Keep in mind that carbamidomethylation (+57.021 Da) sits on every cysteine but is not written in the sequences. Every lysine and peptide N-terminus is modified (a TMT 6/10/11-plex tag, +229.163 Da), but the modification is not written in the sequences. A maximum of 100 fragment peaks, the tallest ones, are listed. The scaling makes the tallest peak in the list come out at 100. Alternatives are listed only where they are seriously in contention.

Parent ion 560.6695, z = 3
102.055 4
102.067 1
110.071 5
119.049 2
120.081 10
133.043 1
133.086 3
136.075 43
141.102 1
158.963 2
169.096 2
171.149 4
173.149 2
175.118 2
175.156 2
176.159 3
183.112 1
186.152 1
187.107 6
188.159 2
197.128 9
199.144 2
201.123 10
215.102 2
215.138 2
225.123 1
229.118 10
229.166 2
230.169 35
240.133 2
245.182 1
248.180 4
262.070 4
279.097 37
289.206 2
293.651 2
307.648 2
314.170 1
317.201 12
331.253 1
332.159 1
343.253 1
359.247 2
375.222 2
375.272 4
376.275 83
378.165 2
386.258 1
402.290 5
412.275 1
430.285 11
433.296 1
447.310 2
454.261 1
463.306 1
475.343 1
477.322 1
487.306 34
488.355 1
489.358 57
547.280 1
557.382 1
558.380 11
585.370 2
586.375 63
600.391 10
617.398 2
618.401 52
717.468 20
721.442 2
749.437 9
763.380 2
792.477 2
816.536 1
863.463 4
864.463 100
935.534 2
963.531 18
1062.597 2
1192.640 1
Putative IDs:
  SIGVYDVVELK [99%]
Modifications: only the fixed ones
Chemical formula: C72[13C]8H132N14[15N]2O22
Monoisotopic mass: 1678.9911 Da
Precursor mass error: -2.6 ppm
Bond coverage: 10 of 10
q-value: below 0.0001
Residues whose order the peaks leave open: none
Fragment matches:
376.275  y1 +K
489.358  y2 +L
245.182  y2^2
618.401  y3 +E
717.468  y4 +V
816.536  y5 +V
317.201  b1 +S
430.285  b2 +I
487.306  b3 +G
586.375  b4 +V
749.437  b5 +Y
864.463  b6 +D
963.531  b7 +V
1062.597  b8 +V
359.247  y1-NH3
600.391  y3-H2O
412.275  b2-H2O
289.206  a1
402.290  a2
558.380  a4
721.442  a5
935.534  a7
171.149  int VV-CO
187.107  int DV-CO
199.144  int VV
201.123  int VE-CO
215.102  int DV
229.118  int VE
279.097  int YD
314.170  int DVV
378.165  int VYD
102.055  E immonium
136.075  Y immonium
230.169  intact tag

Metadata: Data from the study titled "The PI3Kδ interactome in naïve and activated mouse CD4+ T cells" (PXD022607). In terms of species, the sample is from Mus musculus. Sample conditions: material: CD4+ T cell blasts; extract: streptavidin affinity purification; mixed: p110δ-AviTag vs control pull-down, unstimulated vs TCR-stimulated. Protein cleavage by trypsin. The spectra come from Q Exactive Plus, and fragmentation was by HCD.